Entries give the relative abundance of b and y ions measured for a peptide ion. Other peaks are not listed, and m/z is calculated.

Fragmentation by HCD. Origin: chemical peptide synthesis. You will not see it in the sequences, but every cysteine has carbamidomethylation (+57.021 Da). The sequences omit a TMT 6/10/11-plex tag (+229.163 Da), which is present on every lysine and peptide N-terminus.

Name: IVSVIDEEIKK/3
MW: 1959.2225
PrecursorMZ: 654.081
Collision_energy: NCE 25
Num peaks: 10
343.254 31 b1
367.270 7 y2^2+
376.276 14 y1
423.812 25 y3^2+
442.323 14 b2
488.334 21 y4^2+
529.355 7 b3
552.855 100 y5^2+
610.369 10 y6^2+
628.423 9 b4

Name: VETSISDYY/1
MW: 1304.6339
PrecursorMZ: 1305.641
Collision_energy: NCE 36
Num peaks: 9
329.239 59 b1
345.145 3 y2
458.281 85 b2
559.329 65 b3
646.361 100 b4
759.445 20 b5
846.477 15 b6
961.504 68 b7
1124.567 4 b8

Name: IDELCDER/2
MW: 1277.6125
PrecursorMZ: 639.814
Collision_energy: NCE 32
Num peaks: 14
175.119 20 y1
304.162 100 y2
343.254 8 b1
419.188 1 y3
458.281 16 b2
579.219 1 y4
587.324 13 b3
692.303 5 y5
700.408 9 b4
821.346 9 y6
860.439 4 b5
936.373 6 y7
975.465 44 b6
1104.508 5 b7

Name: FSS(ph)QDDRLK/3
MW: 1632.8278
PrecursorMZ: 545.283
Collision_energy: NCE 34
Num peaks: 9
323.234 24 y3^2+
376.276 15 y1
377.239 5 b1
380.748 100 y4^2+
438.261 2 y5^2+
464.271 2 b2
489.360 11 y2
502.290 10 y6^2+
874.355 2 b5

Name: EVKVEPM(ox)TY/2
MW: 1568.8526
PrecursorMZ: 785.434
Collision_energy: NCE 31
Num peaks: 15
182.081 3 y1
283.129 6 y2
359.213 20 b1
430.164 2 y3
457.807 18 b4^2+
458.281 8 b2
522.329 100 b5^2+
527.217 14 y4
570.855 22 b6^2+
644.373 21 b7^2+
694.897 15 b8^2+
815.539 21 b3
914.608 19 b4
1043.650 54 b5
1211.654 3 y8

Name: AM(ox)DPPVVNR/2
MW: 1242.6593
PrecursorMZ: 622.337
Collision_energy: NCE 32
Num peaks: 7
175.119 3 y1
301.207 2 b1
563.270 29 b3
660.322 2 b4
681.404 100 y6
856.444 3 b6
955.512 1 b7

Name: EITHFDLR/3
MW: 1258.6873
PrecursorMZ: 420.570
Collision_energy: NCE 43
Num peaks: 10
175.119 41 y1
288.203 86 y2
344.182 1 y5^2+
359.213 100 b1
403.230 6 y3
472.297 33 b2
550.298 7 y4
573.345 14 b3
687.357 2 y5
788.405 1 y6

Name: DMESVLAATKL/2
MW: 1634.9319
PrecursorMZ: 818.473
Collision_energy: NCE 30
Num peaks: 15
345.197 37 b1
489.360 22 y2
590.407 23 y3
605.280 33 b3
661.445 37 y4
692.312 28 b4
732.482 48 y5
752.926 100 b10^2+
791.381 46 b5
845.566 38 y6
904.465 42 b6
975.502 27 b7
1031.666 29 y8
1046.539 17 b8
1291.749 15 y10

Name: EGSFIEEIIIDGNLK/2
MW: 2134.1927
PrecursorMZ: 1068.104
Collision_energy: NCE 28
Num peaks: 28
359.213 19 b1
376.276 37 y1
416.234 6 b2
489.360 14 y2
503.266 16 b3
603.403 6 y3
650.335 26 b4
660.424 100 y4
763.419 30 b5
775.451 34 y5
888.535 37 y6
892.461 28 b6
1001.619 35 y7
1021.504 45 b7
1114.703 20 y8
1134.588 47 b8
1243.746 19 y9
1247.672 36 b9
1360.756 19 b10
1372.788 22 y10
1475.783 51 b11
1485.873 11 y11
1532.805 2 b12
1632.941 5 y12
1646.848 7 b13
1719.973 3 y13
1759.932 7 b14
1776.995 7 y14

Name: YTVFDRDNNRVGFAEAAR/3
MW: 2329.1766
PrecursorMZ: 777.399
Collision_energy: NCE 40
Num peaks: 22
175.119 100 y1
246.156 6 y2
317.193 45 y3
393.234 33 b1
446.236 8 y4
494.281 35 b2
517.273 12 y5
545.791 4 y10^2+
563.790 6 b7^2+
593.350 25 b3
602.813 33 y11^2+
660.326 17 y12^2+
664.341 8 y6
677.833 3 b9^2+
721.363 51 y7
738.377 7 y13^2+
740.418 12 b4
820.431 29 y8
855.445 29 b5
1007.503 6 b15^2+
1078.540 6 b17^2+
1204.618 4 y11